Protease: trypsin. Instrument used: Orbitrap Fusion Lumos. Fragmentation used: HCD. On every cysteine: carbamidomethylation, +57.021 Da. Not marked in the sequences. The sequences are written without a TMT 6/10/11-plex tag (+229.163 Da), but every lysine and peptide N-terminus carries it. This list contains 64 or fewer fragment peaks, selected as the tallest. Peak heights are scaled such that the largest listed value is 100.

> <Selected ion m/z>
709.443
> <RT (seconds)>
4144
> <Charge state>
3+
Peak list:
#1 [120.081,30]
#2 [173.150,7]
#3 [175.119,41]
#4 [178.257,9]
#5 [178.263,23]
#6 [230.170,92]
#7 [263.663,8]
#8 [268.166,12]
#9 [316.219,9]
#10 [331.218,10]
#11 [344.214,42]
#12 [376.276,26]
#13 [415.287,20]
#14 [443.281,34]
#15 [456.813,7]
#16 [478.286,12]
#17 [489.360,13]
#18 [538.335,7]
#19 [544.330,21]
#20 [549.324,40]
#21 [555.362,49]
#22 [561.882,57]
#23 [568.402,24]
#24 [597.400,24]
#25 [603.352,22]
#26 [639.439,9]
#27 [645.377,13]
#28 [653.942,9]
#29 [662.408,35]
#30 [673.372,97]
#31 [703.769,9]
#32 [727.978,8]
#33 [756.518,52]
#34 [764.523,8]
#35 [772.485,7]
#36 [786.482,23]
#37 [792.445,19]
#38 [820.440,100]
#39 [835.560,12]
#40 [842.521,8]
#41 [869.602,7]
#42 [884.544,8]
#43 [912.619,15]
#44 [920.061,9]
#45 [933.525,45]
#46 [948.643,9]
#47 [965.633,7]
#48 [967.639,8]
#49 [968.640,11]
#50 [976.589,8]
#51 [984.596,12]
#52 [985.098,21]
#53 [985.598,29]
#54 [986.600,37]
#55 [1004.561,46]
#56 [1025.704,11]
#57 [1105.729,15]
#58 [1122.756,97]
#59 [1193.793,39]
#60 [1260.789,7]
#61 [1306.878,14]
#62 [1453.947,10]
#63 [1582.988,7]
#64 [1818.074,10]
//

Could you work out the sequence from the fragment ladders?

The precursor m/z of 709.443 at charge 3+ translates to a neutral mass of 2125.307 Da.

y ladder, starting at 19.018 for water plus a proton, read from the C-terminus:
y1 175.119: +156.101 = R
y(n) 555.362: +380.243 = a gap, not read here
y(n) 912.619: +357.257 = K(+229.16)
y(n) 1025.704: +113.085 = L/I
y(n) 1122.756: +97.052 = P
y(n) 1193.793: +71.037 = A
y(n) 1306.878: +113.085 = L/I
y(n) 1453.947: +147.069 = F
y(n) 1582.988: +129.041 = E
What remains between the final y ion and the whole peptide (MH+)? 543.33 = a gap, not read here

b ions read from the N-terminal end; the starting point is a proton (1.007):
b1 344.214: +343.207 = N with the terminal +229.16
b2 443.281: +99.067 = V
b3 544.330: +101.049 = T
b4 673.372: +129.042 = E
b5 820.440: +147.068 = F
b6 933.525: +113.085 = L/I
b7 1004.561: +71.036 = A

Sequence with mass gaps: NVTEFLAPLK[gap 380.243]R. L stands for leucine or isoleucine, which have the same mass.

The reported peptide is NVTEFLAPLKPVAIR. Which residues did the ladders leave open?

380.243 Da is PVAI, whose residues add up to 380.242.
Total: 2125.303 Da calculated, 2125.307 Da from the precursor.

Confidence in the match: 99%
Peak assignments:
120.081,F immonium
175.119,y1
230.170,tag ion
268.166,internal PVA
316.219,a1
344.214,b1
415.287,a2
443.281,b2
456.813,y6(2+)
538.335,y5-NH3
544.330,b3
555.362,y5
561.882,y8(2+)
568.402,internal PLK
597.400,y9(2+)
639.439,internal APLK
645.377,a4
653.942,y10(2+)
673.372,b4
703.769,parent-NH3(3+)
764.523,internal PLKPV
786.482,b10(2+)
792.445,a5
820.440,b5
835.560,internal PLKPVA
842.521,y13(2+)
884.544,b12(2+)
912.619,y6
920.061,b13(2+)
933.525,b6
1004.561,b7
1025.704,y7
1105.729,y8-NH3
1122.756,y8
1193.793,y9
1306.878,y10
1453.947,y11
1582.988,y12